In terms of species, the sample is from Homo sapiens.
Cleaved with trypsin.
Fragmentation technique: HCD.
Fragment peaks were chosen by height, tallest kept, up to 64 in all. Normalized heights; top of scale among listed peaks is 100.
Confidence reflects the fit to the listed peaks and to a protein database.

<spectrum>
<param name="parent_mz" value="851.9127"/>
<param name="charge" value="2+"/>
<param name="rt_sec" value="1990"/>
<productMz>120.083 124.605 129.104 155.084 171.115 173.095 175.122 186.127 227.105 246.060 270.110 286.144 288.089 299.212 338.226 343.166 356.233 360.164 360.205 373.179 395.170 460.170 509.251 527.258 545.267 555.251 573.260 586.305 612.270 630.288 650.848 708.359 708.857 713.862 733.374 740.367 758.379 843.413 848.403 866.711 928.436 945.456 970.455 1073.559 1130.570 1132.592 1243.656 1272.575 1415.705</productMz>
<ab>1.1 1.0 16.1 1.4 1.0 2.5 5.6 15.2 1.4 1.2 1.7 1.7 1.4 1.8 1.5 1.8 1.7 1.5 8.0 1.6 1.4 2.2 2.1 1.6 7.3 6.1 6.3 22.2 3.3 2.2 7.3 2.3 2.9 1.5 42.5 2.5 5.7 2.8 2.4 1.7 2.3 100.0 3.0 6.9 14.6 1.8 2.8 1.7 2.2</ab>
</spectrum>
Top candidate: ATDN(deam)GLGKPDFPEANR
Confidence: 0.99
Mods: deamidation on N4
Explained intensity: 89%
Bond coverage: 12 of 15
Source protein: Potassium voltage-gated channel subfamily A member 6 (KCNA6, P17658)
Residues: 491-506
Protein's organism: Homo sapiens
Precursor neutral mass: 1701.811 Da
Peak labels:
mz,ion
175.122,y1
360.205,y3
586.305,y5
733.374,y6
848.403,y7
945.456,y8
1073.559,y9
1130.570,y10
1243.656,y11
650.848,y12(2+)
1415.705,y13
708.359,y13(2+)
173.095,b2
460.170,b5
573.260,b6
630.288,b7
758.379,b8
970.455,b10
928.436,y8-NH3
155.084,b2-H2O
270.110,b3-H2O
555.251,b6-H2O
612.270,b7-H2O
740.367,b8-H2O
545.267,a6
171.115,internal GL
186.127,internal GK
227.105,internal PE
286.144,internal N(deam)GL
288.089,internal DN(deam)G
299.212,internal LGK
343.166,internal N(deam)GLG
356.233,internal GLGK
120.083,Imm-F
708.857,y13(2+) iso1